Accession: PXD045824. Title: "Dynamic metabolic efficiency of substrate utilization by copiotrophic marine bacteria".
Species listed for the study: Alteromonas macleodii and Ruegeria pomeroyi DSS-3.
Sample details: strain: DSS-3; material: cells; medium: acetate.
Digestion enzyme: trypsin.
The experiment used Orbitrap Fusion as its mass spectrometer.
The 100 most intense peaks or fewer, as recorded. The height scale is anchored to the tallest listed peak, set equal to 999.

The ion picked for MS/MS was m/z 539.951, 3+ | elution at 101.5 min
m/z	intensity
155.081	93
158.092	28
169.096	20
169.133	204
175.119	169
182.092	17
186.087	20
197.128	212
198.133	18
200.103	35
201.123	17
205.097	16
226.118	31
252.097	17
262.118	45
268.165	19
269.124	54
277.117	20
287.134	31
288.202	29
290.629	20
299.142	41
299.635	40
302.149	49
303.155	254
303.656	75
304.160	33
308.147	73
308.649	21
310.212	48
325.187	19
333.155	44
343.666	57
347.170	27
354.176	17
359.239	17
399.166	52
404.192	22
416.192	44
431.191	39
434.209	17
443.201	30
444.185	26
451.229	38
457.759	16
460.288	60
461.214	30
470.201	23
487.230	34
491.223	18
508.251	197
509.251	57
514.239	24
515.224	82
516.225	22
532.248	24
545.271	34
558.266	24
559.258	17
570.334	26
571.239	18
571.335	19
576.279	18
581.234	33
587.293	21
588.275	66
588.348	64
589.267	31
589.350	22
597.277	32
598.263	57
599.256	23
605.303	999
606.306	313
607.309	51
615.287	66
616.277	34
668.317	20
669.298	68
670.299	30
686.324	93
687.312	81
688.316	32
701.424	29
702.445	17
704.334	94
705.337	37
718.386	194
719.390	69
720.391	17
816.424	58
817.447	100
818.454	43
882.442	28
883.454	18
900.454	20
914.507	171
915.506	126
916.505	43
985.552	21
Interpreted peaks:
- 175.119: y1
- 451.229: y3
- 226.118: y3(2+)
- 508.251: y4
- 605.303: y5
- 303.155: y5(2+)
- 718.386: y6
- 817.447: y7
- 914.507: y8
- 457.759: y8(2+)
- 985.552: y9
- 200.103: b2
- 347.170: b3
- 461.214: b4
- 532.248: b5
- 704.334: b7
- 900.454: b9
- 158.092: y1-NH3
- 287.134: y2-NH3
- 491.223: y4-NH3
- 587.293: y5-H2O
- 588.275: y5-NH3
- 182.092: b2-H2O
- 443.201: b4-H2O
- 444.185: b4-NH3
- 514.239: b5-H2O
- 515.224: b5-NH3
- 615.287: b6-H2O
- 616.277: b6-NH3
- 686.324: b7-H2O
- 687.312: b7-NH3
- 882.442: b9-H2O
- 155.081: int(PG)
- 169.096: int(AP)
- 169.133: int(PV-CO)
- 186.087: int(NA)
- 197.128: int(PV)
- 205.097: int(GF)
- 262.118: int(FN)
- 268.165: int(APV)
- 277.117: int(FE)
- 302.149: int(PGF)
- 310.212: int(PVL)
- 333.155: int(AFN)
- 404.192: int(AFNA)
- 431.191: int(PGFE)
- 198.133: int(PV) 13C
- 303.656: y5(2+) 13C
- 304.160: y5(2+) 13C2
- 509.251: y4 13C
- 516.225: b5-NH3 13C
- 606.306: y5 13C
- 607.309: y5 13C2
- 688.316: b7-NH3 13C
- 705.337: b7 13C
- 719.390: y6 13C
- 720.391: y6 13C2
- 818.454: y7 13C
- 915.506: y8 13C
- 916.505: y8 13C2
Interpretation: QAFNATAPVLPGFER (very strong)
Modified residues: none; Calculated mass: 1616.8311 Da; Explained intensity: 79%; Bond coverage: 12 of 14; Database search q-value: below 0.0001; Protein: Protein-L-isoaspartate O-methyltransferase (pcm-1, Q5LU20); Taxon: Ruegeria pomeroyi; Neutral mass: 1616.831 Da; Order taken from the database: Q1-A2, F13-E14